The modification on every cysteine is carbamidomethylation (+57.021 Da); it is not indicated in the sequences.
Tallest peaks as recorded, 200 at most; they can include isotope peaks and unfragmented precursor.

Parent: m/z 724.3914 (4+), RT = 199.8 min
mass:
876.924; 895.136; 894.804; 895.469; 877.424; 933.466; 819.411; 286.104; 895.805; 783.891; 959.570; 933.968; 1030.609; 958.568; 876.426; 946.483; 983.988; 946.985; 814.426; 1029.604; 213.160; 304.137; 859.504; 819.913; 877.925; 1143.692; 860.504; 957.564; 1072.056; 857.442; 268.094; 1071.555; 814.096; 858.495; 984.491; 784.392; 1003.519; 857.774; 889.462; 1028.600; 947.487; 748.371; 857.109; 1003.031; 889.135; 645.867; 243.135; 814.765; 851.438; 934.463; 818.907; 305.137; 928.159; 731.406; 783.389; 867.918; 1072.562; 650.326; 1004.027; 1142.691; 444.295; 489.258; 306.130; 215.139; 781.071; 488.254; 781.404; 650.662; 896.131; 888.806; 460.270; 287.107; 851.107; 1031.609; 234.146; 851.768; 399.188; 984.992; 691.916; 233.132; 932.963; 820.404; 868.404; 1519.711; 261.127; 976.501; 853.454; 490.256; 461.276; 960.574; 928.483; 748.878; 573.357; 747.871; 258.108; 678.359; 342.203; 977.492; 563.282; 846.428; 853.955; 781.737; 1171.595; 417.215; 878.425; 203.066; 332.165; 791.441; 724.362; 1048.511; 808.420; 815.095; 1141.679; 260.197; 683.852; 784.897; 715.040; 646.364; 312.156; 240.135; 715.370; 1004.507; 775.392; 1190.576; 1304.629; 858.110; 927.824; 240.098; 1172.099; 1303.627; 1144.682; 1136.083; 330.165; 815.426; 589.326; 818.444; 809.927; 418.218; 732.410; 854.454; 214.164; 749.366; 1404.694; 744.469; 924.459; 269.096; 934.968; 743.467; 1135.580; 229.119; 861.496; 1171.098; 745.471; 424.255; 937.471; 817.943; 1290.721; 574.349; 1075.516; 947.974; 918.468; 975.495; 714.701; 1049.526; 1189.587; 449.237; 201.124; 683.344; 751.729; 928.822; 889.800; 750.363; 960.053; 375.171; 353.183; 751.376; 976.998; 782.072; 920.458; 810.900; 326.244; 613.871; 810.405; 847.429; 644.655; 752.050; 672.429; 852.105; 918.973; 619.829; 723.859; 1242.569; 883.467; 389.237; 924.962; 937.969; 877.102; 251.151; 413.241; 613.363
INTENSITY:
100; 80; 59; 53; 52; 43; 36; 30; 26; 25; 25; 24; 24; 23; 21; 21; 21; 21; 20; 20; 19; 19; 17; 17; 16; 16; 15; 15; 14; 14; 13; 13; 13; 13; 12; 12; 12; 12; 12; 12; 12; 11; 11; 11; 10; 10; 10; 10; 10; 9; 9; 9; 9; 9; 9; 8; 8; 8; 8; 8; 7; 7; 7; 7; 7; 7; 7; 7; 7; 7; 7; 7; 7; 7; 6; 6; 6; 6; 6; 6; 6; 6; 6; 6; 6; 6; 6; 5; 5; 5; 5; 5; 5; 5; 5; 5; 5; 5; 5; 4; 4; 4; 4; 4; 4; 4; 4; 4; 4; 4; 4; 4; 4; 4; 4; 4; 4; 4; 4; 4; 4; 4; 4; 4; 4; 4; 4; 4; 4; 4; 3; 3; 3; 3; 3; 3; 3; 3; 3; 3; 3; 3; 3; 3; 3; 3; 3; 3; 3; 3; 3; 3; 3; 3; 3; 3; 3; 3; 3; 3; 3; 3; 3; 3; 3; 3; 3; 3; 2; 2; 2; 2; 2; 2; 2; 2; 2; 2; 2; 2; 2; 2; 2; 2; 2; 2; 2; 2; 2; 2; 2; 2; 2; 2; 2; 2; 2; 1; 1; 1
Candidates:
1. LVLEVAQHLGESTVRTIAMDGTEGLVR, confident
Modified residues: none
Molecular formula: C124H212N36O41S
Calculated mass: 2893.5331 Da
Precursor mass error: +1.2 ppm
Intensity explained: 31%
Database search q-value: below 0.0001
Observed mass: 2893.536 Da
Explained peaks: 444.295 = y4, 731.406 = y7, 846.428 = y8, 1048.511 = y10, 809.927 = y15^2, 853.454 = y16^2, 946.483 = y18^2, 1003.031 = y19^2, 1071.555 = y20^2, 714.701 = y20^3, 1135.580 = y21^2, 1171.098 = y22^2, 781.071 = y22^3, 814.096 = y23^3, 857.109 = y24^3, 894.804 = y25^3, 927.824 = y26^3, 213.160 = b2, 326.244 = b3, 937.471 = y18-H2O^2, 214.164 = b2 13C, 715.040 = y20^3 13C, 715.370 = y20^3 13C2, 732.410 = y7 13C, 781.404 = y22^3 13C, 781.737 = y22^3 13C2, 782.072 = y22^3 13C3, 814.426 = y23^3 13C, 814.765 = y23^3 13C2, 815.095 = y23^3 13C3, 847.429 = y8 13C, 853.955 = y16^2 13C, 854.454 = y16^2 13C2, 857.442 = y24^3 13C, 857.774 = y24^3 13C2, 858.110 = y24^3 13C3, 895.136 = y25^3 13C, 895.469 = y25^3 13C2, 895.805 = y25^3 13C3, 928.159 = y26^3 13C, 937.969 = y18-H2O^2 13C, 946.985 = y18^2 13C, 947.487 = y18^2 13C2, 1072.056 = y20^2 13C, 1072.562 = y20^2 13C2, 1136.083 = y21^2 13C, 1171.595 = y22^2 13C, 1172.099 = y22^2 13C2

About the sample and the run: The analysed material came from Mus musculus. Conditions of this sample: material: primary hepatocytes; genotype: liver-specific Cluh knockout. Protease for the digest: trypsin. Instrument and fragmentation method: Q Exactive, HCD.